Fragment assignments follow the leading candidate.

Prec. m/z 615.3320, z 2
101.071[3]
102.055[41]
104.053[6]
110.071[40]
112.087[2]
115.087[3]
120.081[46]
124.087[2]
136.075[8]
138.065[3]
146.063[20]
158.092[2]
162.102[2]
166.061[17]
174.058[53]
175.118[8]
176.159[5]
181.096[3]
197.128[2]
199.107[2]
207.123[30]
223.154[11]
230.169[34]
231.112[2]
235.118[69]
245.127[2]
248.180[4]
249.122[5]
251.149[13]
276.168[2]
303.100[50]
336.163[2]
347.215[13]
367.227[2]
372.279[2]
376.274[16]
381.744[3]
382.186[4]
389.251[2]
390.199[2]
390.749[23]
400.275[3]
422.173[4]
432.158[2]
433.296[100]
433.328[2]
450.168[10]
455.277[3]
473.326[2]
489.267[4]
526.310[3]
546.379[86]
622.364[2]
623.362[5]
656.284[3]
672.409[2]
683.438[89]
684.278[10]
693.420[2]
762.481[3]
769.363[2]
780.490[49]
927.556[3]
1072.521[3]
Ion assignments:
- 376.27: y1
- 433.30: y2
- 546.38: y3
- 683.44: y4
- 780.49: y5
- 390.75: y5^2+
- 927.56: y6
- 174.06: b1
- 303.10: b2
- 450.17: b3
- 684.28: b5
- 432.16: b3-H2O
- 146.06: a1
- 422.17: a3
- 656.28: a5
- 207.12: PH-CO internal
- 223.15: HL-CO internal
- 235.12: PH internal
- 245.13: FP internal
- 251.15: HL internal
- 382.19: FPH internal
- 102.06: E immonium
- 104.05: M immonium
- 110.07: H immonium
- 120.08: F immonium
- 230.17: tag ion
Best match: [Acetyl]-MEFPHLGK[TMT6plex] [99%]
Mods: acetylation on the N-terminus and a TMT 6/10/11-plex tag on K8
Chemical formula: C54[13C]4H89N12[15N]O14S
Matched intensity: 85%
Observed mass: 1228.649 Da

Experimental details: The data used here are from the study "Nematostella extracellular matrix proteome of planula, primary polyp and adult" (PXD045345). The sample was prepared from Nematostella vectensis. Conditions of this sample: material: decellularized mesoglea (extracellular matrix). Digestion was done with trypsin. Source instrument: Q Exactive.